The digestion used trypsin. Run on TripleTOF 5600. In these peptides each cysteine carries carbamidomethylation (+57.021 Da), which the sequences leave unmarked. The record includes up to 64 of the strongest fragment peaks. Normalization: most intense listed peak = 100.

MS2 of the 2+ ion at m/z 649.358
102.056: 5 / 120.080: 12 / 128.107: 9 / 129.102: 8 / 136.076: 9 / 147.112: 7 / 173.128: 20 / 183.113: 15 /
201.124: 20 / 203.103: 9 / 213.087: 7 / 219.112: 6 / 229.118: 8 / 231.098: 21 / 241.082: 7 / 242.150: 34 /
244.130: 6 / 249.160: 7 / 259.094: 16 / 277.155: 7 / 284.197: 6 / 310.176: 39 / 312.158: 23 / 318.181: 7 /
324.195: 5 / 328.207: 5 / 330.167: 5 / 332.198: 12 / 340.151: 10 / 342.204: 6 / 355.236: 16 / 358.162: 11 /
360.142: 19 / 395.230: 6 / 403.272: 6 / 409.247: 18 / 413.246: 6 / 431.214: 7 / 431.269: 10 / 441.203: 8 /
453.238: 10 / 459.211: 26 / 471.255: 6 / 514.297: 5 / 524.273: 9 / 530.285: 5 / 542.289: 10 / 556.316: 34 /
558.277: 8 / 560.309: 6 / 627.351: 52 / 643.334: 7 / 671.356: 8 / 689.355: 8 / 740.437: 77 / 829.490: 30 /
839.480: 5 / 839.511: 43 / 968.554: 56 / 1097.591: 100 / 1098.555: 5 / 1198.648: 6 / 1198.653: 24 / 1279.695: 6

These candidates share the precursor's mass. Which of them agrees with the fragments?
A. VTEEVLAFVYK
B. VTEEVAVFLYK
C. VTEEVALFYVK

Answer: A, VTEEVLAFVYK. Matches (b and y ions) = 15 for A, 11 for B and 12 for C.

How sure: 99%
Peaks accounted for: 147.112: y1 +K, 310.176: y2 +Y, 409.247: y3 +V, 556.316: y4 +F, 627.351: y5 +A, 740.437: y6 +L, 839.511: y7 +V, 968.554: y8 +E, 1097.591: y9 +E, 1198.648: y10 +T, 201.124: b2 +VT, 330.167: b3 +E, 459.211: b4 +E, 558.277: b5 +V, 671.356: b6 +L, 129.102: y1-H2O, 183.113: b2-H2O, 312.158: b3-H2O, 441.203: b4-H2O, 173.128: a2, 431.214: a4, 530.285: a5, 203.103: int(TE-CO), 213.087: int(TE-H2O), 219.112: int(AF), 229.118: int(EV), 231.098: int(TE), 241.082: int(EE-H2O), 259.094: int(EE), 284.197: int(VLA), 318.181: int(AFV), 324.195: int(EVL-H2O), 332.198: int(LAF), 340.151: int(EEV-H2O), 342.204: int(EVL), 358.162: int(EEV), 360.142: int(TEE), 431.269: int(VLAF), 102.056: E immonium, 120.080: F immonium, 136.076: Y immonium